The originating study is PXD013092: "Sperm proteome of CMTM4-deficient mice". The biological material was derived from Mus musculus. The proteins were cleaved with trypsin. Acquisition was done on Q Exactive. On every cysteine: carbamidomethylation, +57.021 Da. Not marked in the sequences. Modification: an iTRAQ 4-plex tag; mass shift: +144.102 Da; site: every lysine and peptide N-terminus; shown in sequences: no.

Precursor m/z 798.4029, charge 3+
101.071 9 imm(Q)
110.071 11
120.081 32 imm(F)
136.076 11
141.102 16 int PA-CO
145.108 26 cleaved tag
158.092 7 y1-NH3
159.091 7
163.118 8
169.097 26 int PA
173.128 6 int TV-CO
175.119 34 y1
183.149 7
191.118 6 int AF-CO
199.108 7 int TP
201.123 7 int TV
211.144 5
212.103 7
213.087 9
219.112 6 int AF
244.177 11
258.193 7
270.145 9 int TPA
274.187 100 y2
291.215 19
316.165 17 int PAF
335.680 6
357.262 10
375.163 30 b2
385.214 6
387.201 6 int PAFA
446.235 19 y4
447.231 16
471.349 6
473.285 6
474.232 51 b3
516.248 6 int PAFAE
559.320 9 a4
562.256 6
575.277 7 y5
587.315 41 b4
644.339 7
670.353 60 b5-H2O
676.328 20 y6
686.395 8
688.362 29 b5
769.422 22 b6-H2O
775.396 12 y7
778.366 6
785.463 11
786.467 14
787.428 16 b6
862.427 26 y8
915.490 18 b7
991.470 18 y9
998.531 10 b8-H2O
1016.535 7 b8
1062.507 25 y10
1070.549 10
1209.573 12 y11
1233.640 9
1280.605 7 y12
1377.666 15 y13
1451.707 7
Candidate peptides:
#1 N[+0.9840]DVITVQTPAFAESVTEGDVR [98%]
PTMs: deamidation on N1; Matched intensity: 77%; Bond coverage: 18 of 20; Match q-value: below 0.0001; Order not fixed by the main ion series: N1-D2, G18-D19